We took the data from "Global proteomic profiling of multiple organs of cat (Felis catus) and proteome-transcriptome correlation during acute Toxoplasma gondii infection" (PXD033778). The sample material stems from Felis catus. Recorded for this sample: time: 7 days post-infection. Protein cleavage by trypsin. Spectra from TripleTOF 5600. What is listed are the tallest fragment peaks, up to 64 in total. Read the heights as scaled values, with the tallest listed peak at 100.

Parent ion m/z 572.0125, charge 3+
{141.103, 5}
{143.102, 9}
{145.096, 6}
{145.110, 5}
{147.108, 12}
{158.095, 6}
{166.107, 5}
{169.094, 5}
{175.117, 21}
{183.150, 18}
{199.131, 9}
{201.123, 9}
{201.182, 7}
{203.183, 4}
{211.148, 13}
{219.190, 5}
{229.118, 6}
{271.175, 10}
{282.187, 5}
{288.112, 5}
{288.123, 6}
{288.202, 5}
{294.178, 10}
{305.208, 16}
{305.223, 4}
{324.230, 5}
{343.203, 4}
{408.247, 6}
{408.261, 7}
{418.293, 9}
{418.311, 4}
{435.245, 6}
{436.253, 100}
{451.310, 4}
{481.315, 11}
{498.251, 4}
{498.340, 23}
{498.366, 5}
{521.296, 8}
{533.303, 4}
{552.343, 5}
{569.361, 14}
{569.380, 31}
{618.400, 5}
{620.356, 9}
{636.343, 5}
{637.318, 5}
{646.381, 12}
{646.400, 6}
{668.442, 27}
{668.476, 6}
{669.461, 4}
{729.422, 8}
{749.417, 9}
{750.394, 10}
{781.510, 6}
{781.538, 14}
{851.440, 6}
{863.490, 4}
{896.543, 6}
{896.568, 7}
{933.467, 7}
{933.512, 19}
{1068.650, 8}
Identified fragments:
b1 436.253
y5 569.380
y6 668.442
y4 498.340
y1 175.117
b6 933.512
y7 781.538
b3 646.381
y4-NH3 481.315
y2-NH3 271.175
internal-DL-CO 201.123
y10 1068.650
b4-H2O 729.422
y8 896.568
a1 408.261
y1-NH3 158.095
internal-DL 229.118
y2 288.202
y5-NH3 552.343
a3 618.400
internal-PIL 324.230
b2 533.303
Best hit: [iTRAQ8plex]-MPITADLVAPILR [very strong]
Modifications: an iTRAQ 8-plex tag on the N-terminus | Calculated monoisotopic mass: 1713.0166 Da | Matched intensity: 53% | Protein match: UBC core domain-containing protein (BIRC6, A0ABI7XBI8) | Species: Felis catus | Measured neutral mass: 1713.016 Da | Residues the ladder does not order: T4-A5, P10-I11